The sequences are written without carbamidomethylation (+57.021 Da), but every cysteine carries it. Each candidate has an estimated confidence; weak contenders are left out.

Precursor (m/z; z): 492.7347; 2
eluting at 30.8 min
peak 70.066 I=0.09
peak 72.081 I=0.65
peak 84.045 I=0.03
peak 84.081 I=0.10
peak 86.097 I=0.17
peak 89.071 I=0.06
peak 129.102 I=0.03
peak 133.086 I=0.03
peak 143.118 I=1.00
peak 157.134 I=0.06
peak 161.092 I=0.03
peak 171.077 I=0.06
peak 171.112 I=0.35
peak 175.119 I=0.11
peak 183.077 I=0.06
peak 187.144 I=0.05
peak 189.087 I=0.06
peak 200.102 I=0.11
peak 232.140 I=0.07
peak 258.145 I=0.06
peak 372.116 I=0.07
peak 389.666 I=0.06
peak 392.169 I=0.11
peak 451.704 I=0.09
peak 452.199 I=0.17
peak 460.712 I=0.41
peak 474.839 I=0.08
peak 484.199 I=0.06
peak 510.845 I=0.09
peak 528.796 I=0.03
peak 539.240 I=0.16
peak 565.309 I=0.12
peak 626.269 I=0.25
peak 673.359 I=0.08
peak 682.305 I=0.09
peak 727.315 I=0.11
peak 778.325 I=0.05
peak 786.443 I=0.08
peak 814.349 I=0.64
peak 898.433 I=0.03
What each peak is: 175.119 [y1]; 392.169 [y3]; 539.240 [y4]; 626.269 [y5]; 727.315 [y6]; 814.349 [y7]; 171.112 [b2]; 258.145 [b3]; 143.118 [a2]; 161.092 [ST-CO internal]; 171.077 [ST-H2O internal]; 189.087 [ST internal]; 72.081 [immonium V]
Peptide call: AVSTSFGCR (confidence 99%)
Modified residues: only the fixed ones; Observed mass: 983.455 Da; Order not fixed by the main ion series: A1-V2, G7-C8

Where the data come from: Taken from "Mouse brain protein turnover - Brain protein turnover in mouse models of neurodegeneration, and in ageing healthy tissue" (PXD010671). Organism of origin: Mus musculus. Mice fed 13C6-lysine diet for 6-8 days; tissue fractionated, proteins detergent-extracted, SDS-PAGE, 16 gel slices in-gel trypsin digested; nanoLC C18 120 min gradient, Q Exactive Plus DDA HCD; SILAM turnover and label-free quantification in MaxQuant. Experimental condition: medium: heavy lysine (13C6-lysine) diet. Protein digestion was performed with trypsin. The fragments were produced by HCD.